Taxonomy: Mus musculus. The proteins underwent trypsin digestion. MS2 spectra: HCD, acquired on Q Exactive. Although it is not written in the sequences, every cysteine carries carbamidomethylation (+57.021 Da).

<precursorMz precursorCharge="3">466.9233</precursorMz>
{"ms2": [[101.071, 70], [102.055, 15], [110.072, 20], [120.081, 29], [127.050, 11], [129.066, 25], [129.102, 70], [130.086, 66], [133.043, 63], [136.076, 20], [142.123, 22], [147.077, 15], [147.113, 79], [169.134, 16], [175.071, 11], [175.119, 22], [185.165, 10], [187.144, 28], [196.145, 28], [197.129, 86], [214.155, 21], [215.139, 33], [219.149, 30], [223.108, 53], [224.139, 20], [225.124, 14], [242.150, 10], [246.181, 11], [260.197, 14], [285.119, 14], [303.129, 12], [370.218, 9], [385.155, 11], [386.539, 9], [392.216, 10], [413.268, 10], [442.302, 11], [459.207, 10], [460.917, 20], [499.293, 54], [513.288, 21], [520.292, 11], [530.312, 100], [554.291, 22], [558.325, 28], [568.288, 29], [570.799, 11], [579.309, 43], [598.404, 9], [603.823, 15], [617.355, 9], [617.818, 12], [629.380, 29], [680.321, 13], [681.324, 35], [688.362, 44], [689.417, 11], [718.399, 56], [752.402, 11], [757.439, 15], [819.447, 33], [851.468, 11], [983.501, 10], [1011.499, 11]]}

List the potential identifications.
  QLCGN(+0.98)NIRPVVK, probability 95%

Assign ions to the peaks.
a1 (101.071), y1-H2O (129.102), y1-NH3 (130.086), immonium C(cam) (133.043), y1 (147.113), a2 (214.155), b2-H2O (224.139), b2-NH3 (225.124), b2 (242.150), y2 (246.181), b3-NH3 (385.155), y10 3+ (386.539), y7 2+ (413.268), y4 (442.302), b4 (459.207), precursor-H2O 3+ (460.917), y9 2+ (499.293), b10-H2O 2+ (568.288), y10-NH3 2+ (570.799), y10 2+ (579.309), y5 (598.404), b11-H2O 2+ (617.818)